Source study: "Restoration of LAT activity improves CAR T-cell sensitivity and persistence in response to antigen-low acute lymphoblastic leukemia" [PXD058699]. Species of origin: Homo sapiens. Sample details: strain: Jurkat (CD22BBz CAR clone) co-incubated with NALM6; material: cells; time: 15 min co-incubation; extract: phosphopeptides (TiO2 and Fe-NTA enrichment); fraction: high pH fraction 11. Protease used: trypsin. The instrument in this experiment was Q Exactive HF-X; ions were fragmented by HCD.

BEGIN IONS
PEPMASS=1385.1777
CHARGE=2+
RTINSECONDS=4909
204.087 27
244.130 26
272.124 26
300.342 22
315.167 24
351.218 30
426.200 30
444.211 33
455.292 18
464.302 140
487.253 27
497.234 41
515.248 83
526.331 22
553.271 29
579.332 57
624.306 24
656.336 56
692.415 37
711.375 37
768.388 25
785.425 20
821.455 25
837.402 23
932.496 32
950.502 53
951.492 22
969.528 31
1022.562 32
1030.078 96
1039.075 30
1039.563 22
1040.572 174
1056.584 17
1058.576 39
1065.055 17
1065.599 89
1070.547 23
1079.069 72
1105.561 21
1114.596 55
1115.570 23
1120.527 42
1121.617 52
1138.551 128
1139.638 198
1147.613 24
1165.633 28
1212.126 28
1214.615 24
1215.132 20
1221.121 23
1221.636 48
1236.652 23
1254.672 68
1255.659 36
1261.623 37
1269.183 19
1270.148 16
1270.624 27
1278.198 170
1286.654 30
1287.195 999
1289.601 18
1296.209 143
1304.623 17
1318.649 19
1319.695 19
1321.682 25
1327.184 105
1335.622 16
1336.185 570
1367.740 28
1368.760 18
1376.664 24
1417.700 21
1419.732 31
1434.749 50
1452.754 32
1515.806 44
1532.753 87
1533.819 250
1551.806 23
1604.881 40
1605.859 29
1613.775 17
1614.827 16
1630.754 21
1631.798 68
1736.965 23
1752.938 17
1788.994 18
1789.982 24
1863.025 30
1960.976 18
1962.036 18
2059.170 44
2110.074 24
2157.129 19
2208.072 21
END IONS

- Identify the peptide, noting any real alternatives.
    SGVAEAPVGS[Phospho]K[Label:2H(4)]APS[Phospho]IDGK[Label:2H(4)]EELDLAEK[Label:2H(4)] (prob. 0.99)

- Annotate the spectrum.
  244.130	b3
272.124	internal-AEA
315.167	b4
351.218	y3
426.200	b5-H2O
444.211	b5
464.302	y4
487.253	a6
497.234	b6-H2O
515.248	b6
553.271	internal-PVGS[Phospho]K[Label:2H(4)]
579.332	y5
624.306	internal-PVGS[Phospho]K[Label:2H(4)]A
692.415	y6
711.375	b8
768.388	b9
821.455	y7
837.402	b10-H3PO4
932.496	y8-H2O
950.502	y8
969.528	b11-H3PO4
1040.572	b12-H3PO4
1065.599	y9-NH3
1079.069	y20-H3PO4++
1114.596	y21-H3PO4++
1120.527	b12-H2O
1121.617	y10-H2O
1138.551	b12
1139.638	y10
1214.615	y23-H3PO4++
1236.652	y11-H2O
1254.672	y11
1304.623	b14-H3PO4
1336.185	precursor-H3PO4++
1367.740	y12
1376.664	precursor-NH3++
1417.700	b15-H3PO4
1532.753	b16-H3PO4
1533.819	y14-H3PO4
1604.881	y15-H3PO4
1613.775	y14-H2O
1631.798	y14
1736.965	y16-H3PO4
2157.129	y20-H3PO4
2208.072	b22-H3PO4